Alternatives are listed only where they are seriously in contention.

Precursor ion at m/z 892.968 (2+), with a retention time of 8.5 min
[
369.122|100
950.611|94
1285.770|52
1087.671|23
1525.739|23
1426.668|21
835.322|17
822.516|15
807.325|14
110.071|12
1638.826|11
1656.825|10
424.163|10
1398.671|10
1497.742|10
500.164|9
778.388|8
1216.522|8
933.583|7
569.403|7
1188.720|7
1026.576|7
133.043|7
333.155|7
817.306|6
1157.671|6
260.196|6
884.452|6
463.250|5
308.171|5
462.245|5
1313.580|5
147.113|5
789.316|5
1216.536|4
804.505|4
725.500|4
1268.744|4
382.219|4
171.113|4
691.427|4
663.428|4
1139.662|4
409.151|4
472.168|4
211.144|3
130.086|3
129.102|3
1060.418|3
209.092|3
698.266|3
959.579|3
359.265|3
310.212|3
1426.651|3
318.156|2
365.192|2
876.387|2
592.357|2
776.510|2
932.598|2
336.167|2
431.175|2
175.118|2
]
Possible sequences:
#1 [Gln->pyro-Glu]-QPC[Carbamidomethyl]MPTHPQRPLVLK, near certain
Elemental formula: C79H129N23O20S2
Explained intensity: 79%
Bonds covered: 12 of 14
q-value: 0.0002
Stretches of unproven order: Q1-P2, P8-Q9
Peaks accounted for: {"110.071": "imm H", "129.102": "y_1-H2O+", "130.086": "y_1-NH3+", "133.043": "imm C(cam)", "147.113": "y_1+", "209.092": "b_2+", "211.144": "internal PL", "260.196": "y_2+", "310.212": "internal PLV", "318.156": "internal PTH-H2O", "336.167": "internal PTH", "359.265": "y_3+", "369.122": "b_3+", "382.219": "internal PQR", "472.168": "a_4+", "500.164": "b_4+", "569.403": "y_5+", "592.357": "internal PQRPL", "691.427": "internal PQRPLV", "698.266": "b_6+", "725.500": "y_6+", "807.325": "a_7+", "817.306": "b_7-H2O+", "835.322": "b_7+", "884.452": "p-NH3++", "933.583": "y_8-NH3+", "950.611": "y_8+", "1087.671": "y_9+", "1188.720": "y_10+", "1216.536": "b_10+", "1268.744": "y_11-NH3+", "1285.770": "y_11+", "1313.580": "b_11+", "1398.671": "a_12+", "1426.668": "b_12+", "1497.742": "a_13+", "1525.739": "b_13+", "1638.826": "b_14+"}

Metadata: Recorded for this sample: material: cells. Protein cleavage by trypsin. Measured on Orbitrap Fusion Lumos.